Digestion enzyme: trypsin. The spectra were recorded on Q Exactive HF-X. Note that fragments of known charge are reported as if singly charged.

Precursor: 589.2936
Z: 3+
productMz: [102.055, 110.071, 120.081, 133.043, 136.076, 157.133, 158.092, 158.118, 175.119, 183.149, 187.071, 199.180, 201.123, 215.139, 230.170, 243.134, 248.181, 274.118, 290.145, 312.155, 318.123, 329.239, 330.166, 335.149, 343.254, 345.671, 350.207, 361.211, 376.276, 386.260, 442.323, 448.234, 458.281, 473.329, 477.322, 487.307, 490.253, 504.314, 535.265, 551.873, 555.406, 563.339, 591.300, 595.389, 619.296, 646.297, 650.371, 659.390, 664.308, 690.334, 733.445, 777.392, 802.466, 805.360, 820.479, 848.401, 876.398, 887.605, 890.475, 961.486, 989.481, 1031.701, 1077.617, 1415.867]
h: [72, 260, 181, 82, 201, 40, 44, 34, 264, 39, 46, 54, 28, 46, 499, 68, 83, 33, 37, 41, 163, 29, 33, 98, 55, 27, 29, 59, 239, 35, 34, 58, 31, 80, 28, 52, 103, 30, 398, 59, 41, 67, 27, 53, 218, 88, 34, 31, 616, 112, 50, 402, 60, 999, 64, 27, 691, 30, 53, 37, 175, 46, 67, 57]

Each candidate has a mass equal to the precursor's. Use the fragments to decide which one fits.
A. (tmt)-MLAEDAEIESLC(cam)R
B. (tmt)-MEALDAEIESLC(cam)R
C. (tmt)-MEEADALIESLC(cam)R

(tmt)-MEEADALIESLC(cam)R, option C.

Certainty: 99%
Fragment ions: {"175.119": "y1 +R", "335.149": "y2 +C(cam)", "448.234": "y3 +L", "535.265": "y4 +S", "664.308": "y5 +E", "777.392": "y6 +I", "890.475": "y7 +L", "361.211": "b1 +(tmt)-M", "490.253": "b2 +E", "619.296": "b3 +E", "690.334": "b4 +A", "805.360": "b5 +D", "876.398": "b6 +A", "989.481": "b7 +L", "158.092": "y1-17", "318.123": "y2-17", "646.297": "y5-18", "591.300": "a3", "848.401": "a6", "961.486": "a7", "187.071": "int AD", "201.123": "int SL", "215.139": "int IE-28", "243.134": "int IE", "312.155": "int IES-18", "330.166": "int IES", "102.055": "imm E", "133.043": "imm C(cam)", "230.170": "whole tag"}